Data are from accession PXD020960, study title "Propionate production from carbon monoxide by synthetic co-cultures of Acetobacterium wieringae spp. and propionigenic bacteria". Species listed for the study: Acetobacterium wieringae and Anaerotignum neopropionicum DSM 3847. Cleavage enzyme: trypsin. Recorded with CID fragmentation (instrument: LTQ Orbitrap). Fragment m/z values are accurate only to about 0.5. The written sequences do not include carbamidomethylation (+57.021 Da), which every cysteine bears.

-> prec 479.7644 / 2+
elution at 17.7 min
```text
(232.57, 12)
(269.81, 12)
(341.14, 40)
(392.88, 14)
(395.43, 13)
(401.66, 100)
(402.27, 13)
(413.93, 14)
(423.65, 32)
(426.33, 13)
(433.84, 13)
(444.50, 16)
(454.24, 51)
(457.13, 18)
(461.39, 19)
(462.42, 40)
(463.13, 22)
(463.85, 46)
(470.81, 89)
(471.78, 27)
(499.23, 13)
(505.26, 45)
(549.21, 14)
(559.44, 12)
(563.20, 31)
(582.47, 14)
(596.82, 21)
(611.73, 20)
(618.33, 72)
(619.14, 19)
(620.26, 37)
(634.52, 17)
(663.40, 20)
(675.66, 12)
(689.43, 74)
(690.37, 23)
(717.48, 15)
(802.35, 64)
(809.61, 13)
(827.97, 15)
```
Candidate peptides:
* GVIAIEDNK [95%]
PTMs: none
Monoisotopic mass: 957.5131 Da
Error: +1.2 ppm
Share of listed intensity explained: 50%
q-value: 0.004
Neutral mass: 957.514 Da
Residues whose order the peaks leave open: G1-V2, E6-K9
Fragment matches: y4 (505.26) | y5 (618.33) | y6 (689.43) | y7 (802.35) | y7²⁺ (401.66) | b4 (341.14) | b5 (454.24) | p-H2O²⁺ (470.81) | y5 13C (619.14) | y6 13C (690.37)